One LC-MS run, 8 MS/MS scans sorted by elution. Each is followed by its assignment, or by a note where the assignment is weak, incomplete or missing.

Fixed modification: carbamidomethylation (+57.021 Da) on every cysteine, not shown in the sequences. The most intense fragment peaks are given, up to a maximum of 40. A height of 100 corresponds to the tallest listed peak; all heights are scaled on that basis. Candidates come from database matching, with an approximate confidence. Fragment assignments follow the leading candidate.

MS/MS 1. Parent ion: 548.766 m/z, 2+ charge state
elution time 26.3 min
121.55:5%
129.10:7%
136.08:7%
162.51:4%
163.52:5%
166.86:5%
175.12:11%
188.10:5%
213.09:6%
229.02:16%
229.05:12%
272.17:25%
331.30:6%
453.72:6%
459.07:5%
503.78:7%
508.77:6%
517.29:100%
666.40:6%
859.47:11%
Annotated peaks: none
Sequence: none found
Precursor neutral mass: 1095.517 Da

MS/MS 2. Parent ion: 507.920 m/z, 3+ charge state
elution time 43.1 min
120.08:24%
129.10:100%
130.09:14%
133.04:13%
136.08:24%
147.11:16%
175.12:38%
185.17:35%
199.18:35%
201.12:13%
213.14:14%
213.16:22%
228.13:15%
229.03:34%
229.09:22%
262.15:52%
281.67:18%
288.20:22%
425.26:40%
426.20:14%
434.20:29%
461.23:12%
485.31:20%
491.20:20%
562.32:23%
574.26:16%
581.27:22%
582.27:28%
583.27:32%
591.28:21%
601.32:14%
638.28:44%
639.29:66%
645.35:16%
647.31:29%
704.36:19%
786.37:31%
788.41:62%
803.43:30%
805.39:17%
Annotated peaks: none
Sequence: unassigned
Precursor neutral mass: 1520.738 Da

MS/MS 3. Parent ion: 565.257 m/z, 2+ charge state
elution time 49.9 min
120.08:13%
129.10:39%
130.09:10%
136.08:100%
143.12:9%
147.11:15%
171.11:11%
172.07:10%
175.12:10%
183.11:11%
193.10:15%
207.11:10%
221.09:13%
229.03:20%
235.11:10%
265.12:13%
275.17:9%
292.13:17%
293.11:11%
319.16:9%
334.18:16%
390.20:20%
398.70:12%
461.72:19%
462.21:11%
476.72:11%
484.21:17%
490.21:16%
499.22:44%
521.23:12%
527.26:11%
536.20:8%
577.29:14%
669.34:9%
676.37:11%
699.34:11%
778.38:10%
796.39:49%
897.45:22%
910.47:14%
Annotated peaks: none
Sequence: no reliable match
Precursor neutral mass: 1128.499 Da

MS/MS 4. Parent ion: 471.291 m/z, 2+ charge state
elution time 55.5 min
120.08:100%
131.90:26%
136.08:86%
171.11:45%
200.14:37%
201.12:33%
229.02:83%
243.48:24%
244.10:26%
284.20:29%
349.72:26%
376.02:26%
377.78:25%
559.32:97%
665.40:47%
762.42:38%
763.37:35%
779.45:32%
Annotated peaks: y5 (559.32); b2 +AV (171.11); b3 +L (284.20)
Sequence: AVLVPSSLR
Confidence: 65%
Precursor neutral mass: 940.567 Da

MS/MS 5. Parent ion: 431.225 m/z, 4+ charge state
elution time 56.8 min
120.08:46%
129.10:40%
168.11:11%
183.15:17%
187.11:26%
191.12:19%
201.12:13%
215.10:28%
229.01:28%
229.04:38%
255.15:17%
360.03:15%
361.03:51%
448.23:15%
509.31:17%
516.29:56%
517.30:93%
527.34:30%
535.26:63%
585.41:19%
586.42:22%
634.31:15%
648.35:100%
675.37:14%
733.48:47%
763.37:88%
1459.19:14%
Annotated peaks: none
Sequence: no reliable match
Precursor neutral mass: 1720.871 Da

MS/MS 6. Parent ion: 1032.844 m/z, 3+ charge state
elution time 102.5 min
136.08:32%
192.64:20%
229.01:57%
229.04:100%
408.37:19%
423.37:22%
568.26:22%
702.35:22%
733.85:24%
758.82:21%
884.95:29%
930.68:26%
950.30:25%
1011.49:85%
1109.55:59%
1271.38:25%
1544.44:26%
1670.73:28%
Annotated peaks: none
Sequence: unknown
Precursor neutral mass: 3095.510 Da

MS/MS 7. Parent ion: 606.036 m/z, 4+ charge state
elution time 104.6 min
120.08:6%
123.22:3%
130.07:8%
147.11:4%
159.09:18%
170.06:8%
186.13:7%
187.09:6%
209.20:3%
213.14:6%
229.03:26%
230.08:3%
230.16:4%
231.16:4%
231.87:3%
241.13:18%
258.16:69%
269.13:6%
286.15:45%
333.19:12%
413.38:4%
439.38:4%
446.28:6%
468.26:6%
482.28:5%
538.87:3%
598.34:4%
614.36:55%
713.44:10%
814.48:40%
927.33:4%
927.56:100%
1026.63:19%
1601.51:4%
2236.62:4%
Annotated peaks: none
Sequence: not identified
Precursor neutral mass: 2420.115 Da
Some peaks fit a peptide that may have been co-isolated: WVITVPAIWK/2 at m/z 606.86, with y1 (147.11); b2 (286.15); y2 (333.19); y3 (446.28); y5 (614.36); y6 (713.44); y7 (814.48); y8 (927.56); y9 (1026.63)

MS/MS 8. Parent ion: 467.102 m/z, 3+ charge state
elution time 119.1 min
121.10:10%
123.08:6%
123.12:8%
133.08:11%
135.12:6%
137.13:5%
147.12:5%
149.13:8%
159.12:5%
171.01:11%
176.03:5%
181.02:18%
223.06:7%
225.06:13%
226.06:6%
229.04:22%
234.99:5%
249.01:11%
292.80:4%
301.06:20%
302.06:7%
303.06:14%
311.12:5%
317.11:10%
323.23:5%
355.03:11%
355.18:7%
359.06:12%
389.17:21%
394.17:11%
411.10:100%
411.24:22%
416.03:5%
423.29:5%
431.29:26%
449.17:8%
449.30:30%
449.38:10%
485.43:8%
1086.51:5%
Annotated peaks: none
Sequence: no confident match
Precursor neutral mass: 1398.284 Da

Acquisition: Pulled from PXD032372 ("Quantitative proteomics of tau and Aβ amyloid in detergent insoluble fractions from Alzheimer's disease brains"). The specimen is from Homo sapiens. The sample: material: frontal cortex; clinical group: Alzheimer's disease. The proteins underwent trypsin digestion. The fragmentation method was HCD, and the measurements were made on Orbitrap Eclipse.